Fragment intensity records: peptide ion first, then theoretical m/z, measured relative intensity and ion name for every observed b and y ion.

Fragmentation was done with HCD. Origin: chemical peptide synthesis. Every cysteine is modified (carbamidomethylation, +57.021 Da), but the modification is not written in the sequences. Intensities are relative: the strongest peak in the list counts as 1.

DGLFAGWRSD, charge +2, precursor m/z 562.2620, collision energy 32
134.045 0.010 [y1]
173.056 0.089 [b2]
221.077 0.028 [y2]
286.140 0.597 [b3]
310.643 0.003 [y5²⁺]
377.178 0.089 [y3]
419.696 0.031 [y7²⁺]
433.208 0.056 [b4]
495.743 0.005 [b9²⁺]
504.245 0.018 [b5]
561.267 0.004 [b6]
563.257 0.113 [y4]
620.279 0.887 [y5]
691.316 1.000 [y6]
747.346 0.003 [b7]
838.384 0.801 [y7]
903.447 0.016 [b8]
951.468 0.016 [y8]

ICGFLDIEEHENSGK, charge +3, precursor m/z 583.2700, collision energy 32
147.113 0.191 [y1]
204.134 0.157 [y2]
274.122 0.500 [b2]
291.166 0.161 [y3]
331.143 0.124 [b3]
336.159 0.068 [y6²⁺]
400.680 0.063 [y7²⁺]
405.209 0.365 [y4]
465.202 0.074 [y8²⁺]
478.212 0.105 [b4]
521.744 0.398 [y9²⁺]
534.252 0.356 [y5]
579.257 0.448 [y10²⁺]
635.799 0.806 [y11²⁺]
671.311 0.495 [y6]
706.323 0.099 [b6]
709.333 0.331 [y12²⁺]
737.844 1.000 [y13²⁺]
800.353 0.514 [y7]
801.349 0.153 [b14²⁺]
817.859 0.764 [y14²⁺]
929.396 0.848 [y8]
1042.480 0.534 [y9]
1157.507 0.862 [y10]
1270.591 0.335 [y11]
1417.659 0.036 [y12]

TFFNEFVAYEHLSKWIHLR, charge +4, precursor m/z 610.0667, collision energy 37
175.119 0.376 [y1]
249.123 0.557 [b2]
288.203 0.140 [y2]
425.262 0.338 [y3]
538.346 0.237 [y4]
595.351 0.382 [y9²⁺]
639.277 0.108 [b5]
659.873 0.253 [y10²⁺]
724.425 0.435 [y5]
741.404 0.346 [y11²⁺]
776.923 0.925 [y12²⁺]
826.457 0.503 [y13²⁺]
852.520 0.224 [y6]
899.991 0.254 [y14²⁺]
939.552 1.000 [y7]
964.513 0.151 [y15²⁺]
1021.534 0.146 [y16²⁺]
1052.636 0.476 [y8]
1189.695 0.196 [y9]
1318.738 0.104 [y10]
1481.801 0.076 [y11]
1552.838 0.098 [y12]